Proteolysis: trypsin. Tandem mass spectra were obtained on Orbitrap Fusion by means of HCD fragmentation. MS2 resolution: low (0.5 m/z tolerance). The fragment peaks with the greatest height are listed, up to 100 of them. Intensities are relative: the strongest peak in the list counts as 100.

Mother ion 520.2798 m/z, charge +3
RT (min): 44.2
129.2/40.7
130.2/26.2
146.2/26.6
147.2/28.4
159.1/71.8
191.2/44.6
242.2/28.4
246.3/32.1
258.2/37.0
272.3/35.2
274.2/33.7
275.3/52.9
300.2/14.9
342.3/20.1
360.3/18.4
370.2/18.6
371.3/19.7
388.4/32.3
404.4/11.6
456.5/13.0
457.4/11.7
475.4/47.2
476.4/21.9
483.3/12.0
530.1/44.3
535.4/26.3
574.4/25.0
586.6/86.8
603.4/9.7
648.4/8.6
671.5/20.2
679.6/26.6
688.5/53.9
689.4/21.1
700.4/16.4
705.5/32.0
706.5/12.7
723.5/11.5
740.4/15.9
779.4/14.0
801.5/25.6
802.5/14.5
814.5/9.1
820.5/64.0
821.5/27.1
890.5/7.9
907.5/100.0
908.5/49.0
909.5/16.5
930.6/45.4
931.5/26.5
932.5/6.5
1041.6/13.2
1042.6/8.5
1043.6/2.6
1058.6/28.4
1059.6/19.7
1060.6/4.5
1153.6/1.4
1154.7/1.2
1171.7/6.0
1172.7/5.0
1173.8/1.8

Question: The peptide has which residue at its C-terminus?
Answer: Residue: lysine (K).

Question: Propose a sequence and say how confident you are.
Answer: EKEHTNLMSTLKK
Reliability: 95%

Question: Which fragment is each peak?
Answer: b(10)(2+) = 586.6, y(7) = 820.5, y(2) = 275.3, y(1)-18 = 129.2, b(2) = 258.2, y(7)(3+) = 274.2, y(3) = 388.4, y(1) = 147.2, y(7) isotope = 821.5, y(3)-17 = 371.3, b(6)(2+) or b(3)-17 = 370.2, b(8)-18(2+) = 483.3, b(10) = 1171.7, b(10)-18 = 1153.6